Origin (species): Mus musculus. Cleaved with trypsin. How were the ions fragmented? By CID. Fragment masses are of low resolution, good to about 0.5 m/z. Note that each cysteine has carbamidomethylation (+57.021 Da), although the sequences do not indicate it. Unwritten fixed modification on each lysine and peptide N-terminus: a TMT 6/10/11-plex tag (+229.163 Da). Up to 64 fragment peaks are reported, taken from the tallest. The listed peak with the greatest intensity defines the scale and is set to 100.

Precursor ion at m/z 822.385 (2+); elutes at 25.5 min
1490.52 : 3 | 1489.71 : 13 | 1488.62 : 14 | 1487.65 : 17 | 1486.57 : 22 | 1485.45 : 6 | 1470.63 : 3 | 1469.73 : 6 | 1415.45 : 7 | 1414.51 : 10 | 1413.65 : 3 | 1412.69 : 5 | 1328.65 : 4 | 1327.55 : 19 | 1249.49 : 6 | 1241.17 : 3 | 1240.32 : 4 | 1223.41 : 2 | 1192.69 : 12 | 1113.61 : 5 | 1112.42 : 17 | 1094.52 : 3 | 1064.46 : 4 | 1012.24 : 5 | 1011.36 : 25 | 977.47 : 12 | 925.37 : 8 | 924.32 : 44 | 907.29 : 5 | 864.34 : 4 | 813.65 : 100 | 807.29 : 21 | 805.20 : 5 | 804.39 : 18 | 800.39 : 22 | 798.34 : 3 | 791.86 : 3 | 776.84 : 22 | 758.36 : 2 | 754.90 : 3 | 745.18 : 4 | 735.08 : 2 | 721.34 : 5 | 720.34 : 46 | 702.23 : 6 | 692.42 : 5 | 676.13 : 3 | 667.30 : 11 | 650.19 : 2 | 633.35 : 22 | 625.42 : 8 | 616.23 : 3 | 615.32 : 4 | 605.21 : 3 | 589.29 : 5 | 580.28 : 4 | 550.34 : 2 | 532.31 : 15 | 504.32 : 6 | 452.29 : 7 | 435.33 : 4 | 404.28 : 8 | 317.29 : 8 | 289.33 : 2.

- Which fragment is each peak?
  a_1 289.33, b_1 317.29, b_2 404.28, y_4 452.29, a_3 504.32, b_3 532.31, y_5 580.28, b_4-H2O 615.32, b_4 633.35, y_6 667.30, a_5 692.42, b_5 720.34, b_5 isotope 721.34, b_6-NH3 800.39, precursor-H2O 2+ 813.65, y_8-NH3 907.29, y_8 924.32, y_8 isotope 925.37, b_7 977.47, y_9 1011.36, y_9 isotope 1012.24, b_8 1064.46, y_10-H2O 1094.52, y_10 1112.42, y_10 isotope 1113.61, b_9 1192.69, b_10 1249.49, y_12 1327.55, y_12 isotope 1328.65, b_11 1412.69, b_11 isotope 1413.65, b_12 1469.73, b_12 isotope 1470.63

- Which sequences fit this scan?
  SSQTSPCSQGYGR (confident)

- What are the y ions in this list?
  y4, y5, y6, y8, y9, y10 and y12.

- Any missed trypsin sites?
  No missed cleavages.